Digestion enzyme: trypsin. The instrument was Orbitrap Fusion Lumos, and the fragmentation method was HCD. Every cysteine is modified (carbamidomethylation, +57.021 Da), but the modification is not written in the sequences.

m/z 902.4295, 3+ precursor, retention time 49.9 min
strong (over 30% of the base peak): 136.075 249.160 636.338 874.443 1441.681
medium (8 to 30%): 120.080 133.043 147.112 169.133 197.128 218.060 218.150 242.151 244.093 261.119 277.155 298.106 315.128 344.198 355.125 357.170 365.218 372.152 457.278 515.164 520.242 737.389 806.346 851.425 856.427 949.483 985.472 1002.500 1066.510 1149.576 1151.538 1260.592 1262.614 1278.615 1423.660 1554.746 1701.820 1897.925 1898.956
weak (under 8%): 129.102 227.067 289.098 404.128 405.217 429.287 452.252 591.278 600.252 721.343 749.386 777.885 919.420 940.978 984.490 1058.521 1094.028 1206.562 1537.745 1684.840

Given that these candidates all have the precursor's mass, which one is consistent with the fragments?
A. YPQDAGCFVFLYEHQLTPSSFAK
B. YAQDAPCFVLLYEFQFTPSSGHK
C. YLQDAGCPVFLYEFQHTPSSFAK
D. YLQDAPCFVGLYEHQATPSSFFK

C, YLQDAGCPVFLYEFQHTPSSFAK.

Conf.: 99%
Matched peaks:
120.080: imm F
129.102: y1-H2O
133.043: imm C(cam)
136.075: imm Y
147.112: y1
169.133: int. PV-CO
197.128: int. PV
218.060: int. GC
218.150: y2
242.151: int. LQ
244.093: int. QD
249.160: a2
277.155: b2
289.098: int. AGC
315.128: int. QDA
344.198: int. PVF
365.218: y3
372.152: int. QDAG
405.217: b3
452.252: y4
520.242: b4
591.278: b5
636.338: y6
721.343: y12^2
737.389: y7
749.386: int. PVFLYE
777.885: y13^2
851.425: y14^2
856.427: y8-H2O
874.443: y8
940.978: y16-NH3^2
949.483: y16^2
984.490: y9-H2O
985.472: y9-NH3
1002.500: y9
1149.576: y10
1151.538: b10
1206.562: y21-NH3^2
1260.592: y11-H2O
1262.614: y22-H2O^2
1278.615: y11
1423.660: y12-H2O
1441.681: y12
1537.745: y13-NH3
1554.746: y13
1701.820: y14
1897.925: y16